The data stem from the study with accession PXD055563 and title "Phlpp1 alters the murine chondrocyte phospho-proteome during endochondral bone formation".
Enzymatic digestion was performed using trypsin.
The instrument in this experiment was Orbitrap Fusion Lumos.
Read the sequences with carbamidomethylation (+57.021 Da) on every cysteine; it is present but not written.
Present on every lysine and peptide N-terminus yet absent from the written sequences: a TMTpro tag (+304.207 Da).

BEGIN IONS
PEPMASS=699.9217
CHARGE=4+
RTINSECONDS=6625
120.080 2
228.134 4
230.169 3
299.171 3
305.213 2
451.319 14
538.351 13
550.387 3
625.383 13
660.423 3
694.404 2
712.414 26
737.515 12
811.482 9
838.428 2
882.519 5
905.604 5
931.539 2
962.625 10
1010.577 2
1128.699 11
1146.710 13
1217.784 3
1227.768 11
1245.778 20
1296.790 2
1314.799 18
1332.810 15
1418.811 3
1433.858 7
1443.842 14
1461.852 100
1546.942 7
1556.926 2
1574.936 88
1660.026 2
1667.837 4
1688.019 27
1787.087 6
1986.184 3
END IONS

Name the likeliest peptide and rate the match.
KPAGPSVSELIVQAVSSSK 0.99

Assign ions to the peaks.
228.134 -> internal VQ, 299.171 -> internal VQA, 305.213 -> intact tag, 451.319 -> y1+, 538.351 -> y2+, 625.383 -> y3+, 694.404 -> y4-H2O+, 712.414 -> y4+, 737.515 -> b1+, 811.482 -> y5+, 882.519 -> y6+, 905.604 -> b3+, 962.625 -> b4+, 1010.577 -> y7+, 1128.699 -> b6-H2O+, 1146.710 -> b6+, 1217.784 -> a7+, 1227.768 -> b7-H2O+, 1245.778 -> b7+, 1314.799 -> b8-H2O+, 1332.810 -> b8+, 1433.858 -> a9+, 1443.842 -> b9-H2O+, 1461.852 -> b9+, 1546.942 -> a10+, 1556.926 -> b10-H2O+, 1574.936 -> b10+, 1660.026 -> a11+, 1688.019 -> b11+, 1787.087 -> b12+, 1986.184 -> b14+